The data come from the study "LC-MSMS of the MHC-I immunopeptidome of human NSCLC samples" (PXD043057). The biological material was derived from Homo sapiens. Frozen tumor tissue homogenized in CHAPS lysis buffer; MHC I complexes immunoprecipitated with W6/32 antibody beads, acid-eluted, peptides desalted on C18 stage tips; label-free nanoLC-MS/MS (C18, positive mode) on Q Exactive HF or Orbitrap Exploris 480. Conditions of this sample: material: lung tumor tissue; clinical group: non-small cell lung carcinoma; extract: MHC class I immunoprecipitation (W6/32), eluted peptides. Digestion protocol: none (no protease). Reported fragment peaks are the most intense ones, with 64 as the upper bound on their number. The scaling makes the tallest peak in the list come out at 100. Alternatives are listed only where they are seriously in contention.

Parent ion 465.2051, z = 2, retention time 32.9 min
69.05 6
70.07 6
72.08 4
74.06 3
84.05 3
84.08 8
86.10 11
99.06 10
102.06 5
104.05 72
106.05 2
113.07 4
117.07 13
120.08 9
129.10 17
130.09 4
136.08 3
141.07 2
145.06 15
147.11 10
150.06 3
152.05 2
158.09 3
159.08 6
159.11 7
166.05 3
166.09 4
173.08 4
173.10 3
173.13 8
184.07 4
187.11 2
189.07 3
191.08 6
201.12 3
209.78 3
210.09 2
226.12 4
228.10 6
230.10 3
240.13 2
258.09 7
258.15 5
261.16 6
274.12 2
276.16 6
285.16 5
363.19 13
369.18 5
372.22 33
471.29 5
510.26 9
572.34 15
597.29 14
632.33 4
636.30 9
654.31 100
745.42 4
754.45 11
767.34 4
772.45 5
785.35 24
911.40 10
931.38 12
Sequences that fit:
  GSMGSFSEK | confident
Mods: none; Formula: C38H60N10O15S; Monoisotopic mass: 928.3960 Da; Precursor error: -0.4 ppm; Matched intensity: 58%; Backbone bonds with an ion: 7 of 8; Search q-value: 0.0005; Protein's organism: Homo sapiens
Annotation:
- imm(E-18), 84.05
- imm(K-17), 84.08
- imm(E), 102.06
- imm(M), 104.05
- a2, 117.07
- imm(F), 120.08
- y1-18, 129.10
- y1-17, 130.09
- b2, 145.06
- y1, 147.11
- internal MG, 189.07
- b3-18, 258.09
- y2-18, 258.15
- y2, 276.16
- y3, 363.19
- y4, 510.26
- y5, 597.29
- y6-18, 636.30
- y6, 654.31
- y7-18, 767.34
- y7, 785.35
Apparently also in the isolation window: GTSITVPQK/2 at m/z 465.77, with b2 159.08, y3 372.22, y4 471.29, y5 572.34, y7 772.45